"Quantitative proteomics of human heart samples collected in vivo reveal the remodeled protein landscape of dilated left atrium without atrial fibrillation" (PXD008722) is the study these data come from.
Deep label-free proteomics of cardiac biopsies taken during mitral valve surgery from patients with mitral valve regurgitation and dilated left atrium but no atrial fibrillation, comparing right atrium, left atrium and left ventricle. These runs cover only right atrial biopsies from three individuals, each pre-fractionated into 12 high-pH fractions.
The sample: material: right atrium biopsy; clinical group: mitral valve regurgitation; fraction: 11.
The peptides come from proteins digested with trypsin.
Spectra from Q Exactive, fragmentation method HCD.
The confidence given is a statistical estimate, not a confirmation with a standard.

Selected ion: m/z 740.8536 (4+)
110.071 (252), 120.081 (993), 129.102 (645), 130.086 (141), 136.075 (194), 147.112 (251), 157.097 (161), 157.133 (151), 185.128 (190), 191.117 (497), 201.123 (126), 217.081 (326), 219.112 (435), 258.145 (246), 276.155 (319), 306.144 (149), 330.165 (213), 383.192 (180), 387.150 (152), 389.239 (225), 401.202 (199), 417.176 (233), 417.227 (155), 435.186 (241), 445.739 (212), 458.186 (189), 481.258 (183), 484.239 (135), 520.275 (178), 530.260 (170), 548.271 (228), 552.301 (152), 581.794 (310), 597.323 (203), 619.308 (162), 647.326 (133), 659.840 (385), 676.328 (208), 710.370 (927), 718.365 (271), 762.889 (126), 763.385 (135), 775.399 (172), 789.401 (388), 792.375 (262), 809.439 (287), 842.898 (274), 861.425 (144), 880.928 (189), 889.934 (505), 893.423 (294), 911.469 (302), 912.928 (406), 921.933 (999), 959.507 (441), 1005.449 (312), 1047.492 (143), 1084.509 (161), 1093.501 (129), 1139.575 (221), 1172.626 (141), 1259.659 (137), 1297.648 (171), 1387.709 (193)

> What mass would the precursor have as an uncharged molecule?
2959.385 Da; that is (m/z − 1.00728) times 4.

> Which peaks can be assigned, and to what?
147.112 (y1 +K); 276.155 (y2 +E); 389.239 (y3 +I); 552.301 (y4 +Y); 710.370 (y6 +GT); 809.439 (y7 +V); 792.375 (y14(2+)); 842.898 (y15(2+) +T); 893.423 (y16(2+) +T); 921.933 (y17(2+) +G); 1093.501 (y20(2+) +DDL); 219.112 (b2 +FA); 306.144 (b3 +S); 435.186 (b4 +E); 548.271 (b5 +I); 619.308 (b6 +A); 676.328 (b7 +G); 775.399 (b8 +V); 1005.449 (b10 +DD); 129.102 (y1-H2O); 130.086 (y1-NH3); 258.145 (y2-H2O); 861.425 (y16-CH4SO(2+)); 889.934 (y17-CH4SO(2+)); 912.928 (y17-H2O(2+)); 417.176 (b4-H2O); 530.260 (b5-H2O); 191.117 (a2); 520.275 (a5); 157.097 (GV internal); 157.133 (IA-CO internal); 185.128 (IA internal); 217.081 (SE internal); 330.165 (SEI internal); 387.150 (GVDD internal); 401.202 (ASEI internal); 120.081 (immonium F); 136.075 (immonium Y)

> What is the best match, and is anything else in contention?
FASEIAGVDDLGTTGRGNDM[+15.9949]QVGTYIEK
Estimated probability: 0.99

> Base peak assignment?
The peak at m/z 921.933 is the ion y17(2+), which here means the last 17 residues (GTTGRGNDMQVGTYIEK), charge 2+.

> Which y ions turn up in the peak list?
y1, y2, y3, y4, y6, y7, y14, y15, y16, y17 and y20.

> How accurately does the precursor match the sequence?
m/z (calc) = 740.8540; error = -0.6 ppm.